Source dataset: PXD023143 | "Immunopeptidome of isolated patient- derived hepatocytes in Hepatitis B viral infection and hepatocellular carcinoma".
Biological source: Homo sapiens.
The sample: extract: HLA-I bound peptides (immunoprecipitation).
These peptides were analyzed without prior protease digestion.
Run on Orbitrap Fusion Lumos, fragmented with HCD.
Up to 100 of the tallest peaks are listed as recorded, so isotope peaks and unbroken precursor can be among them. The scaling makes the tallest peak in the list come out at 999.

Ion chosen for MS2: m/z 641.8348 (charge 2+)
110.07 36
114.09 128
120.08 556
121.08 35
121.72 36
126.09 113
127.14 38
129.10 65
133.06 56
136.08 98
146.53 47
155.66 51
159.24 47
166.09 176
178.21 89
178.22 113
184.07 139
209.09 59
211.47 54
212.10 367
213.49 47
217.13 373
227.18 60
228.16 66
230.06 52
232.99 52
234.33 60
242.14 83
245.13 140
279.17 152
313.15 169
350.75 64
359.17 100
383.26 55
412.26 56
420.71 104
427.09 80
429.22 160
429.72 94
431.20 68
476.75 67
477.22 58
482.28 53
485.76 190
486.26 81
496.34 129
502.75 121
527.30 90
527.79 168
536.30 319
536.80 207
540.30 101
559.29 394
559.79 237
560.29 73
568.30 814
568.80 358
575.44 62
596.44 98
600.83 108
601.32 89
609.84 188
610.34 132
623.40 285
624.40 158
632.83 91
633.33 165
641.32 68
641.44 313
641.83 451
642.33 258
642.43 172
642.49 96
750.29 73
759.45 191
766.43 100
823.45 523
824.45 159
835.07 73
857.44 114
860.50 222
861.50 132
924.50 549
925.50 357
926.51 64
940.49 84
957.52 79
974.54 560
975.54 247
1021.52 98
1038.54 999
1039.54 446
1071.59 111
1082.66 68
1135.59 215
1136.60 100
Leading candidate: FPNTGARIM[+15.9949]LF (almost certain)
PTMs: oxidation on M9; Elemental formula: C59H91N15O15S; Calculated mass: 1281.6540 Da; Error: +0.8 ppm; Matched intensity: 68%; Cleavages seen: 7 of 10; From protein: Protein transport protein Sec23B (SEC23B, Q15437); Protein positions: 281-291; Observed mass: 1281.655 Da
Peak assignments: 166.09 y1 +F, 279.17 y2 +L, 766.43 y6, 823.45 y7 +G, 924.50 y8 +T, 1038.54 y9 +N, 1135.59 y10 +P, 568.30 y10^2+, 245.13 b2 +FP, 359.17 b3 +N, 502.75 b9^2+, 559.29 b10^2+ +L, 759.45 y7-CH4SO, 860.50 y8-CH4SO, 974.54 y9-CH4SO, 1021.52 y9-NH3, 1071.59 y10-CH4SO, 536.30 y10-CH4SO^2+, 217.13 a2, 609.84 precursor-CH4SO^2+, 632.83 precursor-H2O^2+, 633.33 precursor-NH3^2+, 641.83 precursor^2+, 212.10 int PN, 313.15 int PNT, 120.08 imm. F, 121.08 imm. F M+1, 536.80 y10-CH4SO^2+ M+1, 559.79 b10^2+ M+1, 560.29 b10^2+ M+2, 568.80 y10^2+ M+1, 610.34 precursor-CH4SO^2+ M+1, 642.33 precursor^2+ M+1, 824.45 y7 M+1, 861.50 y8-CH4SO M+1, 925.50 y8 M+1, 975.54 y9-CH4SO M+1, 1039.54 y9 M+1, 1136.60 y10 M+1